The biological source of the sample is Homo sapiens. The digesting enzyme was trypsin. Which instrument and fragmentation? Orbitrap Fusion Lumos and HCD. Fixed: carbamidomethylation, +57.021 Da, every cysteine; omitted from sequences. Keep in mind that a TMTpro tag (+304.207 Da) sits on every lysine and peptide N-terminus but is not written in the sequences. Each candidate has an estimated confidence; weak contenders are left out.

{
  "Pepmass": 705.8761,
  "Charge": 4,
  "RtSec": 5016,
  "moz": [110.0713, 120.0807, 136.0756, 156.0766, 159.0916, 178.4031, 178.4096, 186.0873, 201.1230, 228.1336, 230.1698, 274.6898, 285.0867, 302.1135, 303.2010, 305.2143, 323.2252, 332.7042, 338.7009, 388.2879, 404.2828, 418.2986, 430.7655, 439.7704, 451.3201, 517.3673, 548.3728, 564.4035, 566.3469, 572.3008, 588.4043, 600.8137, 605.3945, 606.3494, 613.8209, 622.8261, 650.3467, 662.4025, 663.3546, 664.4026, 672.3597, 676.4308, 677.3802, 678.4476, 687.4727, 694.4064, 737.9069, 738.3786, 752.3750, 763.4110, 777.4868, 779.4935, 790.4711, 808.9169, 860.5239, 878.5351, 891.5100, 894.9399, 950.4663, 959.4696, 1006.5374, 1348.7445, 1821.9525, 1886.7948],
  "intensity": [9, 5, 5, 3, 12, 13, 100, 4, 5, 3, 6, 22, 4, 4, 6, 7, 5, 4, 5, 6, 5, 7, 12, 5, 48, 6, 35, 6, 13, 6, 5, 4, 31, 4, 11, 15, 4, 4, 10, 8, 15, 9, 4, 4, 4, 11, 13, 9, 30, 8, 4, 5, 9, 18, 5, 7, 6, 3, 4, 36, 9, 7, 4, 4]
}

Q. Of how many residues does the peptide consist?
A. It has 20 residues.

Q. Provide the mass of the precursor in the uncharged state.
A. 2819.475 Da. Working: subtract the proton mass 1.00728 from the m/z, then multiply by 4.

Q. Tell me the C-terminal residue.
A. Lysine, K.

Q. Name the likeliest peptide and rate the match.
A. LLSASDDHTVCLWDINAGPK
Estimated probability: 99%

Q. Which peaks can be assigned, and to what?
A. imm H 110.0713; imm W 159.0916; internal NA 186.0873; internal LS 201.1230; internal IN 228.1336; y2^2 274.6898; internal WD 302.1135; y3^2 303.2010; intact tag 305.2143; b1 418.2986; y1 451.3201; y2 548.3728; b8^2 572.3008; y3 605.3945; b9-H2O^2 613.8209; b9^2 622.8261; b10-H2O^2 663.3546; b10^2 672.3597; y4 676.4308; b11^2 752.3750; y5 790.4711; b12^2 808.9169; b6 891.5100; b14-H2O^2 950.4663; b14^2 959.4696; b7 1006.5374

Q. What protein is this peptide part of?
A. Histone-binding protein RBBP7 (RBBP7, Q16576), residues 192 to 211.

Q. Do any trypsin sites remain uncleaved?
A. The peptide contains none.

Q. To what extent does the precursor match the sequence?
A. The calculated value is m/z 705.8766, and the resulting error is -0.7 ppm.

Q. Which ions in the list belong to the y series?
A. y1, y2, y3, y4 and y5.